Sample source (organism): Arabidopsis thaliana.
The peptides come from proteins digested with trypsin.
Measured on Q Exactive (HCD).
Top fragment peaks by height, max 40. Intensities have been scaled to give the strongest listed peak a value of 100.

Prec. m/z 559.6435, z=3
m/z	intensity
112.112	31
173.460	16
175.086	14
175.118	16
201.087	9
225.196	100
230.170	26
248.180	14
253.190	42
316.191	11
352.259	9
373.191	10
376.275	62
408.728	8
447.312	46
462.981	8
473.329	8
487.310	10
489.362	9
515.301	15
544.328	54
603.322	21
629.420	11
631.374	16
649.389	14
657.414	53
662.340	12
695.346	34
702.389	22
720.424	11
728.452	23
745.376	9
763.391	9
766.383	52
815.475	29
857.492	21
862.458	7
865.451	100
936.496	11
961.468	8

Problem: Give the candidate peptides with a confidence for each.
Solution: [TMT6plex]-DLGM[Oxidation]TVLVSQVNR
Estimated confidence: 0.99
Alternatives: none in contention

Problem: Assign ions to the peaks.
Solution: 175.118 y1 | 230.170 cleaved tag | 487.310 a3 | 515.301 b3 | 603.322 y5 | 662.340 b4 | 702.389 y6 | 745.376 b5-H2O | 763.391 b5 | 815.475 y7 | 862.458 b6